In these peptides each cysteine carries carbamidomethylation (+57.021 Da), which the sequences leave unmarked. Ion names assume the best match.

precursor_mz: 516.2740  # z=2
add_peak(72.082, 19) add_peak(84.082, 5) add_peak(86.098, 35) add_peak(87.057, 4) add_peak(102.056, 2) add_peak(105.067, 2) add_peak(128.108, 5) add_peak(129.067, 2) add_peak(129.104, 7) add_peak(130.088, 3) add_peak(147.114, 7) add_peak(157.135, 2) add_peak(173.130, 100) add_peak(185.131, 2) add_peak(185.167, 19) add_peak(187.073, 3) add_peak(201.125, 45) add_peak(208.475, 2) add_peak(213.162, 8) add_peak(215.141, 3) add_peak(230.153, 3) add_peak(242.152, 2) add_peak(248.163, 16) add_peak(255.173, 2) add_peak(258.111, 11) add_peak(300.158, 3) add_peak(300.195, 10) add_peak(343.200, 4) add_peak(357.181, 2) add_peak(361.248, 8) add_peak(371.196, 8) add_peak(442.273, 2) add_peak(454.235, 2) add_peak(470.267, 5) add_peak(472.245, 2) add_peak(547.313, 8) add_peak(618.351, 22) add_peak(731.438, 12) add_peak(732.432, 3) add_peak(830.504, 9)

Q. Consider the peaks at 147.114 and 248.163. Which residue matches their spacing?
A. Measured gap 101.049 versus residue mass 101.048: a match to threonine (T).

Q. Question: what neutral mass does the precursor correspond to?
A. 1030.533 Da, calculated as (m/z − 1.00728) × 2.

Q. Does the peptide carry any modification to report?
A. Yes. Reportable: acetylation on the N-terminus.

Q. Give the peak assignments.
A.
mz,ion
86.098,imm(L/I)
618.351,y5
248.163,y2
371.196,EQL internal
361.248,y3
129.104,y1-H2O
147.114,y1
84.082,imm(K-NH3)
343.200,QLT internal
230.153,y2-H2O
130.088,y1-NH3
472.245,EQLT internal
102.056,imm(E)

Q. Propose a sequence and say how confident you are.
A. (ac)-ATQAEQLTK (confidence 0.99)

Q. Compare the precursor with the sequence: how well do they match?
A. Error in ppm: +3.8 (calculated m/z 516.2720).

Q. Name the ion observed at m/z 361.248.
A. That's y3 at m/z 361.248, in other words the last 3 residues (LTK), charge 1+.